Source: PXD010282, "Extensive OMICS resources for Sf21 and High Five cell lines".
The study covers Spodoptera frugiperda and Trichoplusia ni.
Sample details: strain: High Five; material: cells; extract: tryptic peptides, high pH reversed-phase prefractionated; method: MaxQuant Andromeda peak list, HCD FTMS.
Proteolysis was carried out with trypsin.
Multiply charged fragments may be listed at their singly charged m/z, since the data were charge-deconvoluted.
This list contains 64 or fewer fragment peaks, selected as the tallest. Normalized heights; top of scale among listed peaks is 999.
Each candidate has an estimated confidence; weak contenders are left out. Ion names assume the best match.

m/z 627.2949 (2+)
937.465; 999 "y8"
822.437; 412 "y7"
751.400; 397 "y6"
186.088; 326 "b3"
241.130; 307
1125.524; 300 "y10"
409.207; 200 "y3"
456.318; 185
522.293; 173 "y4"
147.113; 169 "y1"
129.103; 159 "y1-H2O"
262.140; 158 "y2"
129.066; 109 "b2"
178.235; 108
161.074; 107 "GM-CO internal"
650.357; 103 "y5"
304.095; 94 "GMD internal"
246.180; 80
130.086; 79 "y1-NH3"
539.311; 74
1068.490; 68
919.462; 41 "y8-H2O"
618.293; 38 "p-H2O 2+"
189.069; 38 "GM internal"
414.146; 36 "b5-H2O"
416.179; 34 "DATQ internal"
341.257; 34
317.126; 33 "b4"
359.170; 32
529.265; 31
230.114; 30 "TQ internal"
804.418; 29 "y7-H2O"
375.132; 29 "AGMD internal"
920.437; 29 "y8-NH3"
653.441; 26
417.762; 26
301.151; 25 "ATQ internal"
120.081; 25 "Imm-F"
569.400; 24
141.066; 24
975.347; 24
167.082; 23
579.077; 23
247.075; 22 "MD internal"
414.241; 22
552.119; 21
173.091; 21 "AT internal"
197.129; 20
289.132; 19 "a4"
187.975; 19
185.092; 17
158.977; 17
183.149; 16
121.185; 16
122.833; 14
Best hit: GAGMDATQLFDK [almost certain]
PTMs: none
Chemical formula: C53H84N14O19S
Precursor error: -0.4 ppm
Explained intensity: 77%
Backbone bonds with an ion: 10 of 11
Residues the ladder does not order: G1-A2